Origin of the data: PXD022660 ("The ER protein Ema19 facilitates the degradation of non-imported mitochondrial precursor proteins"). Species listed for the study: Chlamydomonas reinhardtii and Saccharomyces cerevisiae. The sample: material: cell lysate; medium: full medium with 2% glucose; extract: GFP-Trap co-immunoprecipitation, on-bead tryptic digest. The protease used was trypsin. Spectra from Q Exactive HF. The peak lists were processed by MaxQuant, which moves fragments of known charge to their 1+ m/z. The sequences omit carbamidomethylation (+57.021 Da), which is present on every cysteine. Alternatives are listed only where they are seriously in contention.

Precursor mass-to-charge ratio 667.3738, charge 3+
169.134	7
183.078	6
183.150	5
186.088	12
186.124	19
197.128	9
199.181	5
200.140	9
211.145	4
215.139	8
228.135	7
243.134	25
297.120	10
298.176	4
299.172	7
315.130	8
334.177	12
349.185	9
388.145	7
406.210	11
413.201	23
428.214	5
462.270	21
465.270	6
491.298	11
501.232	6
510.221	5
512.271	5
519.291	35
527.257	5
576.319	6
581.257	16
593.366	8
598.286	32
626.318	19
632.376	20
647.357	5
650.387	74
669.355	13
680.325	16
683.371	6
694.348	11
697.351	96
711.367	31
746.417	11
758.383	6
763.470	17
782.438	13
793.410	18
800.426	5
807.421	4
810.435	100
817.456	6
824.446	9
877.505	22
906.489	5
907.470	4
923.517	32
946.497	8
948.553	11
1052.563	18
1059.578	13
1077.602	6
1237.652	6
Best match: VPLSDNAIIEANLGKYGIL 99%
Calculated monoisotopic mass: 1999.0990 Da
Bonds covered: 12 of 18
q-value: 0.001
Observed mass: 1999.100 Da
Cleavage: one end was not made by the enzyme
Peak labels: 465.270 y4+; 593.366 y5+ +K; 650.387 y6+ +G; 763.470 y7+ +L; 877.505 y8+ +N; 948.553 y9+ +A; 1077.602 y10+ +E; 197.128 b2+ +VP; 512.271 b5+ +LSD; 626.318 b6+ +N; 697.351 b7+ +A; 810.435 b8+ +I; 923.517 b9+ +I; 1052.563 b10+ +E; 1237.652 b12+ +AN; 1059.578 y10-H2O+; 680.325 b7-NH3+; 793.410 b8-NH3+; 906.489 b9-NH3+; 169.134 a2+; 669.355 a7+; 782.438 a8+; 183.150 PL-CO internal; 186.088 NA internal; 186.124 GK internal; 200.140 NL-CO internal; 211.145 PL internal; 215.139 IE-CO internal; 228.135 NL internal; 243.134 IE internal; 297.120 EAN-H2O internal; 298.176 PLS internal; 299.172 NAI internal; 315.130 EAN internal; 334.177 YGI internal; 349.185 GKY internal; 388.145 SDNA internal; 406.210 GKYG internal; 413.201 PLSD internal; 428.214 IEAN internal; 462.270 LGKY internal; 598.286 PLSDNA internal